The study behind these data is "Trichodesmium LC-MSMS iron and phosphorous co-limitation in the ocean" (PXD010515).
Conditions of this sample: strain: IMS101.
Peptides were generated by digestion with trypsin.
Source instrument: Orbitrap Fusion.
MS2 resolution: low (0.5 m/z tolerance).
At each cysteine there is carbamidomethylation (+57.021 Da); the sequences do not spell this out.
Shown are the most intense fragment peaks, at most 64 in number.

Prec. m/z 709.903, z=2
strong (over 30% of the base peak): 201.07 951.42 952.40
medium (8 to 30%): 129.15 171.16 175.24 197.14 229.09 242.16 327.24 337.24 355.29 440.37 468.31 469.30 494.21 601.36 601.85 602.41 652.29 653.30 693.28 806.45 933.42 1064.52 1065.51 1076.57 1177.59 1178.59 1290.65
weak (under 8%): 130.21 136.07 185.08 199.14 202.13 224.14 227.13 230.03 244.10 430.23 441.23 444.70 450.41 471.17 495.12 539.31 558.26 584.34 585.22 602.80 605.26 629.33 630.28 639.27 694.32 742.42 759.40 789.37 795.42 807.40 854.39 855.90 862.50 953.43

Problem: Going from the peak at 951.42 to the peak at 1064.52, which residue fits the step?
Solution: The difference is 113.10, which corresponds to leucine or isoleucine (L/I), residue mass 113.08.

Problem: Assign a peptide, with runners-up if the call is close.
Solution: KLIIPSDLGYGSR, confident, 99%

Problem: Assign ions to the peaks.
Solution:
- y1 +R, 175.24
- y5, 539.31
- y6 +L, 652.29
- y8 +SD, 854.39
- y9 +P, 951.42
- y10 +I, 1064.52
- y11 +I, 1177.59
- y12 +L, 1290.65
- b2 +KL, 242.16
- b3 +I, 355.29
- b4 +I, 468.31
- y2-H2O, 244.10
- y9-H2O, 933.42
- b2-H2O, 224.14
- b3-H2O, 337.24
- b4-H2O, 450.41
- b8-H2O, 862.50
- a3, 327.24
- a4, 440.37
- immonium Y, 136.07
- y6 isotope, 653.30
- y9 isotope, 952.40
- y10 isotope, 1065.51
- y11 isotope, 1178.59

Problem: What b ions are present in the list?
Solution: b2, b3 and b4.